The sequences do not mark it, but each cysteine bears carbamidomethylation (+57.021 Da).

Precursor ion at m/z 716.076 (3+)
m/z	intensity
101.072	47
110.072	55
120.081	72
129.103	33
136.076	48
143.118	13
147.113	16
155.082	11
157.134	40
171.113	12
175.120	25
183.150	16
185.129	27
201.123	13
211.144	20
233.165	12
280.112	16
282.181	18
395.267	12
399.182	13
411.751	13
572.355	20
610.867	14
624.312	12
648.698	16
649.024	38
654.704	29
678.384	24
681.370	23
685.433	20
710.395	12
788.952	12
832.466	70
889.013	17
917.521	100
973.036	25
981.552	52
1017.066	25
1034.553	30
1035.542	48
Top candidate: LAQGISQLDRELHLQVVAR (secure)
Modified residues: none
Chemical formula: C93H160N30O28
Calculated monoisotopic mass: 2145.2018 Da
Matched intensity: 59%
Bond coverage: 11 of 18
Observed mass: 2145.206 Da
Stretches of unproven order: Q7-D9, R10-L12, Q15-A18
Interpreted peaks:
- 101.072: imm. Q
- 110.072: imm. H
- 143.118: int(GI-CO)
- 157.134: a2
- 171.113: int(GI)
- 175.120: y1
- 185.129: b2
- 201.123: int(IS)
- 411.751: y7++
- 572.355: y5
- 610.867: y10++
- 654.704: y17+++
- 678.384: y18+++
- 685.433: y6
- 710.395: p-NH3+++
- 788.952: y13++
- 832.466: y14++
- 889.013: y15++
- 917.521: y16++
- 973.036: y17-NH3++
- 981.552: y17++
- 1017.066: y18++

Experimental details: Organism of origin: Homo sapiens. The protease here was trypsin. Fragmentation = HCD.